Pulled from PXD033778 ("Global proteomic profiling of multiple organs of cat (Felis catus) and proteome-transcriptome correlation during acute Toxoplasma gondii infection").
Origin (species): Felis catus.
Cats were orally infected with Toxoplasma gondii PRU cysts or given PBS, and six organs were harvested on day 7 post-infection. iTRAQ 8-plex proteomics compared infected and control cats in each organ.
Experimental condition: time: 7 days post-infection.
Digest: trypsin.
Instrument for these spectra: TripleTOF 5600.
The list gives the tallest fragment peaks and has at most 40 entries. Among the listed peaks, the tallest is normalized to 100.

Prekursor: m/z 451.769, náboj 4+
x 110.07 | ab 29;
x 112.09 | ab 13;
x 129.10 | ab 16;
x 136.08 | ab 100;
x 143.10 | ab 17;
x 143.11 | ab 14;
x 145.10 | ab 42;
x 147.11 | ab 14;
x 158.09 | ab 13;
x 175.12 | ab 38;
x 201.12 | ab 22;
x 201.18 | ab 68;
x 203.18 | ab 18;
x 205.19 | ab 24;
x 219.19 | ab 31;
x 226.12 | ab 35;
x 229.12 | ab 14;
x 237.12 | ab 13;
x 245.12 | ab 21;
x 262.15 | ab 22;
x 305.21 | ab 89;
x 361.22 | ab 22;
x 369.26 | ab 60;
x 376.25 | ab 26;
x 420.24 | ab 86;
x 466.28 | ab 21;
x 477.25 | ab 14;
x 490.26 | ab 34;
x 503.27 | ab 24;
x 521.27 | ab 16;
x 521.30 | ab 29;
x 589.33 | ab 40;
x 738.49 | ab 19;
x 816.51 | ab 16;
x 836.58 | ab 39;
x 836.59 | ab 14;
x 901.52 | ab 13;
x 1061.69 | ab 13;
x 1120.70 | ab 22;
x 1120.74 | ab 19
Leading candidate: (+304.21)-DTYGVRPLFK(+304.21) (confidence 0.60)
Measured neutral mass: 1803.047 Da
Peak identities:
x 110.07 | ab 29 | ann ?;
x 112.09 | ab 13 | ann imm R-NH3;
x 129.10 | ab 16 | ann ?;
x 136.08 | ab 100 | ann imm Y;
x 143.10 | ab 17 | ann ?;
x 143.11 | ab 14 | ann ?;
x 145.10 | ab 42 | ann ?;
x 147.11 | ab 14 | ann ?;
x 158.09 | ab 13 | ann ?;
x 175.12 | ab 38 | ann ?;
x 201.12 | ab 22 | ann ?;
x 201.18 | ab 68 | ann ?;
x 203.18 | ab 18 | ann ?;
x 205.19 | ab 24 | ann ?;
x 219.19 | ab 31 | ann ?;
x 226.12 | ab 35 | ann ?;
x 229.12 | ab 14 | ann ?;
x 237.12 | ab 13 | ann ?;
x 245.12 | ab 21 | ann ?;
x 262.15 | ab 22 | ann ?;
x 305.21 | ab 89 | ann intact tag;
x 361.22 | ab 22 | ann ?;
x 369.26 | ab 60 | ann ?;
x 376.25 | ab 26 | ann ?;
x 420.24 | ab 86 | ann b1+;
x 466.28 | ab 21 | ann ?;
x 477.25 | ab 14 | ann ?;
x 490.26 | ab 34 | ann b6-NH3++;
x 503.27 | ab 24 | ann b2-H2O+;
x 521.27 | ab 16 | ann ?;
x 521.30 | ab 29 | ann b2+;
x 589.33 | ab 40 | ann ?;
x 738.49 | ab 19 | ann ?;
x 816.51 | ab 16 | ann ?;
x 836.58 | ab 39 | ann ?;
x 836.59 | ab 14 | ann ?;
x 901.52 | ab 13 | ann ?;
x 1061.69 | ab 13 | ann ?;
x 1120.70 | ab 22 | ann y7+;
x 1120.74 | ab 19 | ann ?